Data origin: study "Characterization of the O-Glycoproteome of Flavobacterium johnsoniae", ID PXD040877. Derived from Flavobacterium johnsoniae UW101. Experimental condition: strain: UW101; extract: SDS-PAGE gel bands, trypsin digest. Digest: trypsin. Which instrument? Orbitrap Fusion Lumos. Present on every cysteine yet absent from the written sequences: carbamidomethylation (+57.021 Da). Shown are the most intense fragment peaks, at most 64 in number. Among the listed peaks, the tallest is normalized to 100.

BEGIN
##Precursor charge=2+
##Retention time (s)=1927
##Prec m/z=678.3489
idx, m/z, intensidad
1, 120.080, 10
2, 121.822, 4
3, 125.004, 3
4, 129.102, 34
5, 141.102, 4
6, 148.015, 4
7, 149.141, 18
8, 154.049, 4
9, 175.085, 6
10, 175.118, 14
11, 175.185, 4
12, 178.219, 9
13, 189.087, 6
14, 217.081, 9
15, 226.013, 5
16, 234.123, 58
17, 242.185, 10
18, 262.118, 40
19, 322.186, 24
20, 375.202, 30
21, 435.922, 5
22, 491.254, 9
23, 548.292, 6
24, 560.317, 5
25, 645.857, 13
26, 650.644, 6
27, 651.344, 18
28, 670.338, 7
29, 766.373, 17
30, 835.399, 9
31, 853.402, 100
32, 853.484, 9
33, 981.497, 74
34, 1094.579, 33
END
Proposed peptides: {"NFLKSDTVEFR": "secure, 99%"}
Modified residues: none
Elemental formula: C61H94N16O19
Mass error: -3.6 ppm
Backbone bonds with an ion: 7 of 10
Peak annotations: y1 +R (175.118), y2 +F (322.186), y5 +TVE (651.344), y6 +D (766.373), y7 +S (853.402), y8 +K (981.497), y8 2+ (491.254), y9 +L (1094.579), b2 +NF (262.118), b3 +L (375.202), y7-H2O (835.399), a2 (234.123), int. DT-CO (189.087), int. DT (217.081), int. LK (242.185), immonium F (120.080)